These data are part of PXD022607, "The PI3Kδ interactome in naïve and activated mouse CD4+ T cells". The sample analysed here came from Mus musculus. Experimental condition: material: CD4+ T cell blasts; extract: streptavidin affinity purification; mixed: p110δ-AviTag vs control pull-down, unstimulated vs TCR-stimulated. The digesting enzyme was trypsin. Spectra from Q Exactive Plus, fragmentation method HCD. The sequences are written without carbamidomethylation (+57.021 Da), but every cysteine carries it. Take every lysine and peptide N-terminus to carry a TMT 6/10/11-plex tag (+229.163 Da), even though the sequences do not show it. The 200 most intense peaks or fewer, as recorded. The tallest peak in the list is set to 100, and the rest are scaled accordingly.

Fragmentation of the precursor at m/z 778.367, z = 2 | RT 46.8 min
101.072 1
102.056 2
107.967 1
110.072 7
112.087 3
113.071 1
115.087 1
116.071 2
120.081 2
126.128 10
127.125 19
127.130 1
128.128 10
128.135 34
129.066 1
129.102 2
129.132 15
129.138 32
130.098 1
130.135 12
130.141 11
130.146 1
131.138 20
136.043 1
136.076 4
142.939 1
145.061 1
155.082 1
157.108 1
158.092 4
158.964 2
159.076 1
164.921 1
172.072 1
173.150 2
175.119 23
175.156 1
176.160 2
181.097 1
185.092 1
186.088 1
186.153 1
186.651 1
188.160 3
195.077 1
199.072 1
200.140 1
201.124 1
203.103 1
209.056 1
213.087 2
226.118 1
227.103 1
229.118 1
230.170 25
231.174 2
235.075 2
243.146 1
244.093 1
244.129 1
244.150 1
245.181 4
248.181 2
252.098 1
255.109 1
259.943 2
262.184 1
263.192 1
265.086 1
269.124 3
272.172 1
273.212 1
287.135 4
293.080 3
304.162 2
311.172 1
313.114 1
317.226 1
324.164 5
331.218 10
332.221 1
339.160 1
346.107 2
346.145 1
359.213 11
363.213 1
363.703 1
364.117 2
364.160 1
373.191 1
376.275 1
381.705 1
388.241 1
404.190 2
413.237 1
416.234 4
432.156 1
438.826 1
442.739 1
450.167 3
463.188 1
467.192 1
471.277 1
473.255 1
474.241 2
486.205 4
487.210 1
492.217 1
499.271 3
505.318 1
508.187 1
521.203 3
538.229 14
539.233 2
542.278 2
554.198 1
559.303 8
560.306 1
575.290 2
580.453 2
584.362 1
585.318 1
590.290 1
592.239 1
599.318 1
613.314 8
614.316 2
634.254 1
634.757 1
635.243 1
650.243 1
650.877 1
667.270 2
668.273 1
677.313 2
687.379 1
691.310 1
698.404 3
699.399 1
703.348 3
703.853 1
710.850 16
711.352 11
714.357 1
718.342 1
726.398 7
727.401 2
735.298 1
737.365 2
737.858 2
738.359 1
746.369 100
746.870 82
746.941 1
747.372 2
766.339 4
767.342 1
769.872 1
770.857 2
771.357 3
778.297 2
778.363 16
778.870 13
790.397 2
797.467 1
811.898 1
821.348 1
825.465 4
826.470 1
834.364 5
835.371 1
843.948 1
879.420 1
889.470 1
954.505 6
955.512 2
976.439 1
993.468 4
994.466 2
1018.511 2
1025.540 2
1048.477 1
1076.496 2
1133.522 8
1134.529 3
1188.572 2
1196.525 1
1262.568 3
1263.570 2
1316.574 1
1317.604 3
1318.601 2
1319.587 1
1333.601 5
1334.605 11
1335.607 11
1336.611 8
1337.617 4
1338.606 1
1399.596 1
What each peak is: 102.056 [imm E]; 112.087 [imm R-NH3]; 126.128 [reporter ion]; 127.125 [reporter ion]; 127.130 [reporter ion]; 128.128 [reporter ion]; 128.135 [reporter ion]; 129.132 [reporter ion]; 129.138 [reporter ion]; 130.135 [reporter ion]; 130.141 [reporter ion]; 130.146 [reporter ion]; 131.138 [reporter ion]; 157.108 [y1-H2O]; 158.092 [y1-NH3]; 175.119 [y1]; 230.170 [intact tag]; 231.174 [intact tag 13C]; 287.135 [y2-NH3]; 304.162 [y2]; 331.218 [a1]; 332.221 [a1 13C]; 346.107 [int. EAM[+31.9898]-H2O]; 359.213 [b1]; 364.117 [int. EAM[+31.9898]]; 388.241 [a2]; 413.237 [int. IVEA]; 416.234 [b2]; 450.167 [y3-NH3]; 463.188 [int. VEAM[+31.9898]]; 467.192 [y3]; 474.241 [int. M[+15.9949]NIV]; 499.271 [b3-CH4SO]; 521.203 [y4-NH3]; 538.229 [y4]; 539.233 [y4 13C]; 613.314 [b4-CH4SO]; 614.316 [b4-CH4SO 13C]; 650.243 [y5-NH3]; 667.270 [y5]; 668.273 [y5 13C]; 677.313 [b4]; 726.398 [b5-CH4SO]; 727.401 [b5-CH4SO 13C]; 746.369 [precursor-CH4SO^2+]; 746.870 [precursor-CH4SO^2+ 13C]; 747.372 [precursor-CH4SO^2+ 13C2]; 766.339 [y6]; 767.342 [y6 13C]; 790.397 [b5]; 825.465 [b6-CH4SO]; 826.470 [b6-CH4SO 13C]; 879.420 [y7]; 889.470 [b6]; 954.505 [b7-CH4SO]; 955.512 [b7-CH4SO 13C]; 976.439 [y8-NH3]; 993.468 [y8]; 994.466 [y8 13C]; 1018.511 [b7]; 1025.540 [b8-CH4SO]; 1133.522 [y10-CH4SO]; 1134.529 [y10-CH4SO 13C]; 1188.572 [b9-CH4SO]
Peptide call: EGM[+15.9949]NIVEAM[+31.9898]ER
Assignment confidence: 90%
Modified residues: oxidation on M3 and dioxidation on M9; Chemical formula: C59[13C]4H107N16[15N]O24S2; Calculated monoisotopic mass: 1554.7221 Da; Intensity explained: 67%; Bond coverage: 10 of 10; Source protein: Peptidyl-prolyl cis-trans isomerase A (Ppia, P17742)